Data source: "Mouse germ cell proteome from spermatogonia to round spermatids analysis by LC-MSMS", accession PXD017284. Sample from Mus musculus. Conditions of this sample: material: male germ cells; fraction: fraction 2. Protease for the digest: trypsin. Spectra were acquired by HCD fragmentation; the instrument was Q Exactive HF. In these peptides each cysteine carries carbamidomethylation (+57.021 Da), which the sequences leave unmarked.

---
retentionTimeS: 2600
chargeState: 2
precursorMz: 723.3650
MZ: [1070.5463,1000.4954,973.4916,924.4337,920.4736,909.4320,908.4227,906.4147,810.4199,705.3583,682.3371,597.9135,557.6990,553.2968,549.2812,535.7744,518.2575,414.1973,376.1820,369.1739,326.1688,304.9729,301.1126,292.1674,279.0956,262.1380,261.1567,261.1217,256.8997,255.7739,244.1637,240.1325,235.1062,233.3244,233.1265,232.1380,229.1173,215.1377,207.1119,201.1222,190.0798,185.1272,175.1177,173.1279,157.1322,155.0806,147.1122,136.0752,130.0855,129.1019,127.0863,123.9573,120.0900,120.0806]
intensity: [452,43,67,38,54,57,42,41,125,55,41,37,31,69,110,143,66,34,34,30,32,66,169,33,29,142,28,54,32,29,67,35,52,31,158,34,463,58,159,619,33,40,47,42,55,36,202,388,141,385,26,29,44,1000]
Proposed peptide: DLFPYKEYKDK
Certainty: firm
Mods: none; Elemental formula: C69H100N14O20; Mass error: -5.8 ppm; Explained intensity: 70%; Backbone bonds with an ion: 7 of 10; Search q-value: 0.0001; Protein: Hepatoma-derived growth factor-related protein 3 (Hdgfl3, Q9JMG7); Residues: 61-71; Protein's organism: Mus musculus; Order not fixed by the main ion series: D1-L2, Y5-K6, Y8-K9
Annotation:
imm. F 120.0806
a2 201.1222
b2 229.1173
y8 1070.5463
imm. Y 136.0752
y1-H2O 129.1019
y1 147.1122
internal PY-CO 233.1265
y8²⁺ 535.7744
y2 262.1380
y1-NH3 130.0855
y4 553.2968
y7 973.4916
internal PYKE 518.2575
internal PY 261.1217
y5 682.3371
b3 376.1820
internal LF 261.1567